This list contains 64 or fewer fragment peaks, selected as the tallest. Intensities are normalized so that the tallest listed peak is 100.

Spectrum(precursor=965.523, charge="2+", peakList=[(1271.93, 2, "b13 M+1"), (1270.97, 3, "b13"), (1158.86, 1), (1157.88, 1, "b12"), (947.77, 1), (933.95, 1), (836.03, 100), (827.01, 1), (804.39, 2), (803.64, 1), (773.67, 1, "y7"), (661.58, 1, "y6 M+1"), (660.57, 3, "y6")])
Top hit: FIPPAASM(ox)GGVLLPDSLTK 60%
Precursor neutral mass: 1929.031 Da

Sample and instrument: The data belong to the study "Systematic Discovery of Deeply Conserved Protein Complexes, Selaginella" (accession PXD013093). The specimen is from Selaginella moellendorffii. Conditions of this sample: run type: fraction series; material: green tissue; extract: native protein extract, size exclusion chromatography; fraction: SEC fraction 23. Proteins were proteolysed with trypsin. The instrument was Orbitrap Fusion Lumos. Low-resolution MS/MS; allow 0.5 m/z on fragment masses.